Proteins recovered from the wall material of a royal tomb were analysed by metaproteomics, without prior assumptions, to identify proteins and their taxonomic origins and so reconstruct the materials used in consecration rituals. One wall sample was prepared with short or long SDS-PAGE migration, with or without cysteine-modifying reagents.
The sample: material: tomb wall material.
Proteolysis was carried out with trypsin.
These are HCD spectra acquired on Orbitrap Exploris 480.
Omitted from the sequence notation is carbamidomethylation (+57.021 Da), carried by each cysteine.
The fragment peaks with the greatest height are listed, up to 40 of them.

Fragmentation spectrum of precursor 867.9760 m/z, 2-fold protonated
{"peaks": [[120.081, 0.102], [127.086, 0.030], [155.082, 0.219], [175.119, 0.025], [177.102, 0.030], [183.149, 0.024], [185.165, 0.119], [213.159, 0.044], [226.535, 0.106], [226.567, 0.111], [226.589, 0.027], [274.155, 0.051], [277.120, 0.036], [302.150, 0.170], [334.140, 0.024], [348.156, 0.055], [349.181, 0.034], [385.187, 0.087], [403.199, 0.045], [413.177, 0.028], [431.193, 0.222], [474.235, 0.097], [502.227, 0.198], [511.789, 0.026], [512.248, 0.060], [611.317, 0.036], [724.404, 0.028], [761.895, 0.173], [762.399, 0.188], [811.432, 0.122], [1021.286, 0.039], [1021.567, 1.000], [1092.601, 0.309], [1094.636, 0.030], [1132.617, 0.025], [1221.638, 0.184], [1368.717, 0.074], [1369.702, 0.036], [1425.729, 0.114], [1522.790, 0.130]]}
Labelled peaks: immonium F 120.081 | int PG-CO 127.086 | int PG 155.082 | y1 175.119 | a2 185.165 | b2 213.159 | int FE 277.120 | int PGF 302.150 | int GFE 334.140 | int FEA 348.156 | y3 349.181 | int PGFE 431.193 | int PGFEA 502.227 | y4 512.248 | y5 611.317 | y6 724.404 | y14^2+ 761.895 | y14^2+ M+1 762.399 | b8 811.432 | y9 1021.567 | y10 1092.601 | y11 1221.638 | y12 1368.717 | y13 1425.729 | y14 1522.790
Sequences that fit:
  LVPGFEAPISLVYSSR, 99%
PTMs: none | Error: +1.3 ppm | Intensity explained: 83% | Bonds covered: 12 of 15 | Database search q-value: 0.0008 | Precursor neutral mass: 1733.937 Da | Order taken from the database: L1-V2, I9-S10